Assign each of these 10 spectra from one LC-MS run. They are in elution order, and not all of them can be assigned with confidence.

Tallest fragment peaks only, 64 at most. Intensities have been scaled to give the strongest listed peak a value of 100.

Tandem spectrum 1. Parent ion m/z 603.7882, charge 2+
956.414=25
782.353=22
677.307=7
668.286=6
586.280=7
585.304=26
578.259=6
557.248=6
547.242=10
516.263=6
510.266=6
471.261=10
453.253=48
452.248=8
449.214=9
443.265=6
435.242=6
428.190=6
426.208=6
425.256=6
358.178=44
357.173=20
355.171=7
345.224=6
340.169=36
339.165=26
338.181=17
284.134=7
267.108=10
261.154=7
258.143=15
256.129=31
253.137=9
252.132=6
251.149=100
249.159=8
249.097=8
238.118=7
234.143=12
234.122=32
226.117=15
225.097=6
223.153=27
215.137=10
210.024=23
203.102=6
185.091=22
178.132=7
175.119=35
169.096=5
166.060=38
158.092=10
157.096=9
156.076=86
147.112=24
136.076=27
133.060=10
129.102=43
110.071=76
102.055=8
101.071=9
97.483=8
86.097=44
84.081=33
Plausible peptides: {"LHSSPQMAAQH": "confident, 99%"}
Theoretical neutral mass: 1205.5611 Da; Backbone bonds with an ion: 9 of 10; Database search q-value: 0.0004; Taxon: Mus musculus; Observed mass: 1205.562 Da
Labelled peaks: b2 = 251.149, y1 = 156.076, immonium H = 110.071, immonium L/I = 86.097, a2 = 223.153, y9 = 956.414, y7 = 782.353, b3 = 338.181, y2-17 = 267.108, y10^2 = 547.242, immonium Q = 101.071, y3 = 355.171, y2 = 284.134, y4 = 426.208, y6-17 = 668.286, y5 = 557.248

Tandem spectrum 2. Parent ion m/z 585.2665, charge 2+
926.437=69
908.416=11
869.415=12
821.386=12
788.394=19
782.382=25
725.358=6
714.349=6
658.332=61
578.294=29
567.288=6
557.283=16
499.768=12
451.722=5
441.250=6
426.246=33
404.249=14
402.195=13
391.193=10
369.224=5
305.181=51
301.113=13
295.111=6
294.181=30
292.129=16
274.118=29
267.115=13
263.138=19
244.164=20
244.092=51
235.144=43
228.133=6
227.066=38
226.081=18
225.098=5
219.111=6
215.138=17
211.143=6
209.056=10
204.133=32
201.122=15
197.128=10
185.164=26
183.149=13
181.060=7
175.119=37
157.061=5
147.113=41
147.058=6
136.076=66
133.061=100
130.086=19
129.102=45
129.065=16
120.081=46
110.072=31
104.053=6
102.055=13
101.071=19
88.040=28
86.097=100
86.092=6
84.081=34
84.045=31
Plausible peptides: {"DQGSGFC[Propionamide]VTGK": "fairly confident, 90%"}
Theoretical neutral mass: 1168.5183 Da; Backbone bonds with an ion: 9 of 10; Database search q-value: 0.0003; Taxon: Mus musculus; Observed mass: 1168.518 Da
Labelled peaks: y9 = 926.437, b2 = 244.092, y3 = 305.181, immonium F = 120.081, y1-18 = 129.102, y1 = 147.113, b2-17 = 227.066, immonium K-17 = 84.081, y2 = 204.133, immonium Q-17 = 84.045, int. SGF-18 = 274.118, y5 = 578.294, a1 = 88.040, y7 = 782.382, y1-17 = 130.086, immonium Q = 101.071, b2-18 = 226.081, int. SGF = 292.129, y4 = 404.249, b3 = 301.113, y8 = 869.415, y6 = 725.358

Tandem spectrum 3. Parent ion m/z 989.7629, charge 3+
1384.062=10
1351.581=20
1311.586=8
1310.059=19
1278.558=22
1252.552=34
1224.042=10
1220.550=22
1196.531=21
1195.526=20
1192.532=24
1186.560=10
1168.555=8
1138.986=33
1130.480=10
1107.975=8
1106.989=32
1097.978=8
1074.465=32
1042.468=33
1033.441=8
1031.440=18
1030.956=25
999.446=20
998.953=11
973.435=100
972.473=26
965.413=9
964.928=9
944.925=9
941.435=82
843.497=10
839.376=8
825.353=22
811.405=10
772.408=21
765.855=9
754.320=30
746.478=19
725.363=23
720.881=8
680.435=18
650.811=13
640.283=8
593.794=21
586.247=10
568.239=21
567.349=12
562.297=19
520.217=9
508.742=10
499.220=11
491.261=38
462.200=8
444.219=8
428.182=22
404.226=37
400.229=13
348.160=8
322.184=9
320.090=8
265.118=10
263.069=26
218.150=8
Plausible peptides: {"TVMDGALESDGPNM[Oxidation]TENGLEDESRPQR as its M+3 isotope": "fairly confident, 90%"}
Theoretical neutral mass: 2963.2873 Da; Backbone bonds with an ion: 15 of 26; Taxon: Mus musculus; Observed mass: 2966.267 Da (M+3 peak)
Labelled peaks: y17^2 = 973.435, y17-64^2 = 941.435, y20^2 = 1138.986, y19-64^2 = 1042.468, y20-64^2 = 1106.989, y19^2 = 1074.465, y18^2 = 1030.956, y6 = 772.408, y10^2 = 593.794, y21^2 = 1195.526, y8-17 = 999.446, y3 = 400.229, y11^2 = 650.811, y18-64^2 = 998.953, y8^2 = 508.742, y20-17^2 = 1130.480, y5^2 = 322.184, y17-17^2 = 964.928, y13^2 = 765.855, y16^2 = 944.925, y14^2 = 839.376, y7^2 = 444.219

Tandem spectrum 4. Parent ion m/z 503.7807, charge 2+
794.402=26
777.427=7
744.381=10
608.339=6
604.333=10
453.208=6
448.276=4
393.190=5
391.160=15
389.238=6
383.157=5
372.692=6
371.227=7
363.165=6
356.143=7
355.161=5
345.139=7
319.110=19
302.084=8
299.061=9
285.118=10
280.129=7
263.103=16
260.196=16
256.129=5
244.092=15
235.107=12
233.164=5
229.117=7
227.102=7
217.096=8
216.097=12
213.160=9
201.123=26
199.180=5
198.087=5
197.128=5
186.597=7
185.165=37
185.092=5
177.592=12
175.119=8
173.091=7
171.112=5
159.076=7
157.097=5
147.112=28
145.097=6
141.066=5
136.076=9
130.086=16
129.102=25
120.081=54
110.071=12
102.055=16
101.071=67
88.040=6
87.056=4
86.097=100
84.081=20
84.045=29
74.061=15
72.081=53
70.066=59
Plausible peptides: {"VLGEASGFVK": "doubtful, 35%", "other": "leaning, 65%"}
Observed mass: 1005.547 Da
Labelled peaks: immonium L/I = 86.097, immonium F = 120.081, immonium V = 72.081, a2 = 185.165, immonium E-18 = 84.045, y1 = 147.112, y8 = 794.402, y1-18 = 129.102, immonium K-17 = 84.081, y1-17 = 130.086, immonium E = 102.055, int. ASG = 216.097, b2 = 213.160, int. GEAS = 345.139, y6 = 608.339, int. ASGF = 363.165, int. ASG-18 = 198.087

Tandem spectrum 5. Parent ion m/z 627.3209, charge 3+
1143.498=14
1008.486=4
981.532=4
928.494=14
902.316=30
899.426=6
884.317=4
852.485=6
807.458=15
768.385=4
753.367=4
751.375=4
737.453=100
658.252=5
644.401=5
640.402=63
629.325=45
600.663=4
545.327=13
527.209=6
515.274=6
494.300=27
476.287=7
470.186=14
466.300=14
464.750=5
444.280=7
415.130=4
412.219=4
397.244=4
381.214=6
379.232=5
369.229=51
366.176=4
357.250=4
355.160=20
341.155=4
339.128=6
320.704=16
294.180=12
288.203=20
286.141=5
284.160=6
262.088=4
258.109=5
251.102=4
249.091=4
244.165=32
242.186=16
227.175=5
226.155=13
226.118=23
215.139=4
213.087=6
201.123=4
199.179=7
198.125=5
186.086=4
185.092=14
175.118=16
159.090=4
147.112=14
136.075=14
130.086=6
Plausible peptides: {"LKPQEN[Deamidated]GMEDPPVSLPK": "fairly confident, 95%"}
Theoretical neutral mass: 1878.9397 Da; Backbone bonds with an ion: 10 of 16; Taxon: Mus musculus; Observed mass: 1878.941 Da
Labelled peaks: y7 = 737.453, y6 = 640.402, y7^2 = 369.229, y2 = 244.165, int. PPVSL = 494.300, int. PQ = 226.118, int. PQE = 355.160, b2 = 242.186, y6^2 = 320.704, int. PQEN[Deamidated] = 470.186, y1 = 147.112, b10 = 1143.498, int. DP-28 = 185.092, y2-18 = 226.155, int. PPV = 294.180, y4 = 444.280, int. DP = 213.087, int. PVS = 284.160, y8 = 852.485, b8 = 899.426, int. PPVS = 381.214, int. PQEN[Deamidated]G = 527.209, y1-17 = 130.086, int. PQEN[Deamidated]GM = 658.252, int. QE = 258.109, int. PQ-28 = 198.125, y9 = 981.532, b7 = 768.385, int. SL = 201.123, y3 = 357.250, int. PVSL = 397.244

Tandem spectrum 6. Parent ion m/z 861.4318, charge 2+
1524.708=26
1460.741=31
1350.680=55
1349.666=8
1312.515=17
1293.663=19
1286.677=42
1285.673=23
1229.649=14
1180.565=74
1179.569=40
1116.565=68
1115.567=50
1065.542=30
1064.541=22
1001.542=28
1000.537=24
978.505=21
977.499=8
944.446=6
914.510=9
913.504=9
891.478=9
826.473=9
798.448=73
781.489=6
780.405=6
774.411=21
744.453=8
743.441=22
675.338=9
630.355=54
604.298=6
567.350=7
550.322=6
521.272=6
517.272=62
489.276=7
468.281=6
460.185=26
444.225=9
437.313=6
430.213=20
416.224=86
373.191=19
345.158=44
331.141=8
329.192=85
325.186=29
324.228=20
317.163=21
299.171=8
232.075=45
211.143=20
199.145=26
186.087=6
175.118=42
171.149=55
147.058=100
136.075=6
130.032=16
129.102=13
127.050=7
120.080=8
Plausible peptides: {"VVC[Propionamide]GIDSSM[Oxidation]ILTSPGR": "fairly confident, 90%"}
Theoretical neutral mass: 1720.8488 Da; Backbone bonds with an ion: 12 of 15; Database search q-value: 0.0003; Taxon: Mus musculus; Observed mass: 1720.849 Da
Labelled peaks: y4 = 416.224, y3 = 329.192, y11-64 isotope = 1116.565, y5 = 517.272, a2 = 171.149, y6 = 630.355, y11-64 = 1115.567, int. C[Propionamide]GI = 345.158, y1 = 175.118, y11 = 1179.569, y10-64 isotope = 1001.542, int. C[Propionamide]GID = 460.185, b2 = 199.145, y10-64 = 1000.537, y13-64 = 1285.673, y10 = 1064.541, y7 = 743.441, b4 = 430.213, b3 = 373.191, int. VC[Propionamide]GI = 444.225, y9-64 isotope = 914.510, y13^2 = 675.338, y8-64 = 826.473, y9-64 = 913.504, int. VC[Propionamide]G = 331.141, y9 = 977.499, y13 = 1349.666

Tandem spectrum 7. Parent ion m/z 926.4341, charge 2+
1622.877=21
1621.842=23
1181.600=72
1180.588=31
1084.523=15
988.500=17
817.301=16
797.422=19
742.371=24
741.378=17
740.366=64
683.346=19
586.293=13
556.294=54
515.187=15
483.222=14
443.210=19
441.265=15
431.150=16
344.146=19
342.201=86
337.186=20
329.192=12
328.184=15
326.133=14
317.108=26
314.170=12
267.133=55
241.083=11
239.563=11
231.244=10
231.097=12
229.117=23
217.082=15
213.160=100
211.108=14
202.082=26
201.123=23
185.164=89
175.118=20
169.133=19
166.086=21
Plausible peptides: {"IVEVDVDANSLNSNDTF": "fairly confident, 90%"}
Theoretical neutral mass: 1850.8534 Da; Backbone bonds with an ion: 6 of 16; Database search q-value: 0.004; Taxon: Mus musculus; Observed mass: 1850.854 Da
Labelled peaks: b2 = 213.160, a2 = 185.164, b3 = 342.201, y2 = 267.133, b5 = 556.294, int. SND = 317.108, y1 = 166.086, int. VEVD = 443.210, int. EVD = 344.146, int. NSND = 431.150, int. VEV = 328.184, b4 = 441.265, int. EVD-18 = 326.133, int. VDV = 314.170

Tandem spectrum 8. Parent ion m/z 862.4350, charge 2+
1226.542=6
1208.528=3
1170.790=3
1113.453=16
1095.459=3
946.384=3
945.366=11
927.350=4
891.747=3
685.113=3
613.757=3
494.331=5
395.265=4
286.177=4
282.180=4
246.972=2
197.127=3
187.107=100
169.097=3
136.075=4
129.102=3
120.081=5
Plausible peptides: {"YELC[Carbamidomethyl]DTYPALLVVPA": "fairly confident, 90%"}
Theoretical neutral mass: 1722.8539 Da; Backbone bonds with an ion: 5 of 14; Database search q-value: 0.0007; Observed mass: 1722.855 Da
Labelled peaks: y2 = 187.107, b9 = 1113.453, b7 = 945.366, b10 = 1226.542, int. PALLV = 494.331, immonium Y = 136.075, int. PALL = 395.265, int. PAL = 282.180, y3 = 286.177, b7-18 = 927.350, y2-18 = 169.097, b10-18 = 1208.528, int. VP = 197.127

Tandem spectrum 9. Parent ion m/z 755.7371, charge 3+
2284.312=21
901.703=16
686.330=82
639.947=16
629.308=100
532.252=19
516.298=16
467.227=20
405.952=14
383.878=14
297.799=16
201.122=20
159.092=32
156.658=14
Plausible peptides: {"SLLEANEIPSLILWGPPGC[Propionamide]GK": "doubtful, 35%", "other": "leaning, 65%"}
Observed mass: 2264.189 Da
Labelled peaks: y6 = 629.308, y7 = 686.330, immonium W = 159.092, b2 = 201.122, y5 = 532.252

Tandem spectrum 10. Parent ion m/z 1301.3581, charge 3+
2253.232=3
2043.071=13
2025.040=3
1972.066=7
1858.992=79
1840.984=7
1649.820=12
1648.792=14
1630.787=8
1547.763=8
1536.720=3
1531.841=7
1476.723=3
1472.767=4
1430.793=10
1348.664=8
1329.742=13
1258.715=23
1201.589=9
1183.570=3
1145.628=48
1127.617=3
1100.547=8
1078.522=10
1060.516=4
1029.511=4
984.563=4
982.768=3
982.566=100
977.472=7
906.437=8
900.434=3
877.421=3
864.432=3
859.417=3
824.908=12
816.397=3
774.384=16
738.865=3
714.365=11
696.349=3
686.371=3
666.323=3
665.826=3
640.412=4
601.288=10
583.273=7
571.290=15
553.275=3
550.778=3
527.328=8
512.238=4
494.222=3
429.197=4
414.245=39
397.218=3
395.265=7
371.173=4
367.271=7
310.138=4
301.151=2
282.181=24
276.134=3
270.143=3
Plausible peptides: {"LPC[Carbamidomethyl]LSPPTYATFQATPALIPTETTALYPSSALLPAAR as its M+1 isotope": "confident, 98%"}
Theoretical neutral mass: 3900.0383 Da; Backbone bonds with an ion: 20 of 36; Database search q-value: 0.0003; Taxon: Mus musculus; Observed mass: 3901.052 Da (M+1 peak)
Labelled peaks: y10 = 982.566, y18 = 1858.992, y11 = 1145.628, y4 = 414.245, int. PAL = 282.181, y12 = 1258.715, b5 = 571.290, b15 = 1648.792, y13 = 1329.742, b19 = 2043.071, y14 = 1430.793, b11 = 1201.589, b14 = 1547.763, b10 = 1100.547, y5 = 527.328, b15-18 = 1630.787, b12 = 1348.664, int. PALI = 395.265, y15 = 1531.841, y19 = 1972.066, y18-18 = 1840.984, b9 = 1029.511, int. PTET = 429.197, b3 = 371.173, y6 = 640.412, int. ATP = 270.143, b13 = 1476.723, b11-18 = 1183.570, int. FQ = 276.134, b5-18 = 553.275, y22 = 2253.232, y11-18 = 1127.617, b19-18 = 2025.040, y4-17 = 397.218, int. QAT = 301.151

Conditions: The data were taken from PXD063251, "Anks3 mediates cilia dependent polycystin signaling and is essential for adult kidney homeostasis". The sample material stems from Mus musculus. Sample details: strain: Pkd1 flox/flox; Pax8rtTA; TetOCre; material: primary kidney cell culture; extract: anti-Anks3 immunoprecipitate, 75 kDa gel band. Protease: trypsin. Spectra from Q Exactive Plus.